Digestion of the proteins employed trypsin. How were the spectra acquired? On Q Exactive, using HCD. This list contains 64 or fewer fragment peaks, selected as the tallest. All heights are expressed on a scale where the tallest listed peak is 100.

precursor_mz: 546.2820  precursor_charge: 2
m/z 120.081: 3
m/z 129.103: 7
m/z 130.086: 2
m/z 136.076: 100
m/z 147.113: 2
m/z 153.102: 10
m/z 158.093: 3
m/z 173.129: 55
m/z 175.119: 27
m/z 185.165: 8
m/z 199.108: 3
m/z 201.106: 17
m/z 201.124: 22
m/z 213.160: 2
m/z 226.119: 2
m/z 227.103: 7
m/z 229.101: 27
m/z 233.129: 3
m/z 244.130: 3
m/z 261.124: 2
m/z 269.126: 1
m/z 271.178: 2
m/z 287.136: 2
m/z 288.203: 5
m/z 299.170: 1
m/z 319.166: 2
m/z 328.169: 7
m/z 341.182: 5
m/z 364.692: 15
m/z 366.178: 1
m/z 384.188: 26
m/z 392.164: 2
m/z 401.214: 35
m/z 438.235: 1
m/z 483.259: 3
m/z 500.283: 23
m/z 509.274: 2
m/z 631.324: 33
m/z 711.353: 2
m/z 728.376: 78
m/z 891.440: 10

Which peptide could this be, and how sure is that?
SLYPMVPER [firm]

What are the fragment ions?
m/z 136.08: immonium Y
m/z 158.09: y_1-NH3
m/z 173.13: a_2
m/z 175.12: y_1
m/z 199.11: int PE-CO
m/z 201.11: int PM-CO
m/z 201.12: b_2
m/z 227.10: int PE
m/z 229.10: int PM
m/z 233.13: int YP-CO
m/z 261.12: int YP
m/z 287.14: y_2-NH3
m/z 328.17: int PMV
m/z 364.69: y_6^2+
m/z 384.19: y_3-NH3
m/z 392.16: int YPM
m/z 401.21: y_3
m/z 483.26: y_4-NH3
m/z 500.28: y_4
m/z 631.32: y_5
m/z 711.35: y_6-NH3
m/z 728.38: y_6
m/z 891.44: y_7

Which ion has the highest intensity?
The peak at m/z 136.076 is assigned to immonium Y, which represents the immonium ion of tyrosine.

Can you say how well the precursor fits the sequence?
The error is +1.2 ppm, given a calculated m/z of 546.2813.